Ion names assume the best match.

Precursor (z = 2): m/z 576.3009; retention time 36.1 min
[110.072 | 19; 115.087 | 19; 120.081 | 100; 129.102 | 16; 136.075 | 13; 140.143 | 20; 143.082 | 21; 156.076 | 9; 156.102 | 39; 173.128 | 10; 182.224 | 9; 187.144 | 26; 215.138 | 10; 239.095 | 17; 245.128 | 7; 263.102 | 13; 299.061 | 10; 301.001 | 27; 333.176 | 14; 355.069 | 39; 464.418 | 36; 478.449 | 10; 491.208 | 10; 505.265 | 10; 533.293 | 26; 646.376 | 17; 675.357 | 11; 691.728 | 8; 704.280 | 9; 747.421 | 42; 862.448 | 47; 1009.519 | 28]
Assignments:
333.176  y3
533.293  y4
646.376  y5
747.421  y6
862.448  y7
1009.519  y8
505.265  y8^2
143.082  b2
129.102  y1-18
115.087  a2
187.144  internal-TI-28
215.138  internal-TI
263.102  internal-FD
120.081  F immonium
Call: AAFDTIK[Lactyl]EGK (90%)
Mods: lactylation on K7
Theoretical neutral mass: 1150.5870 Da
Precursor mass error: +0.2 ppm
Matched intensity: 56%
Protein match: Isocitrate dehydrogenase [NAD] subunit, mitochondrial (LOC113206934, A0A6J1SCV0)
Protein positions: 359-368
Residues whose order the peaks leave open: E8-K10

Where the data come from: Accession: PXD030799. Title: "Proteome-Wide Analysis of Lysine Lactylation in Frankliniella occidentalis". The sample is from Frankliniella sp. BIOUG14947-G11. Conditions of this sample: material: whole insect; extract: anti-lactyllysine immunoaffinity enrichment. Enzyme: trypsin. Acquired on Q Exactive HF with HCD.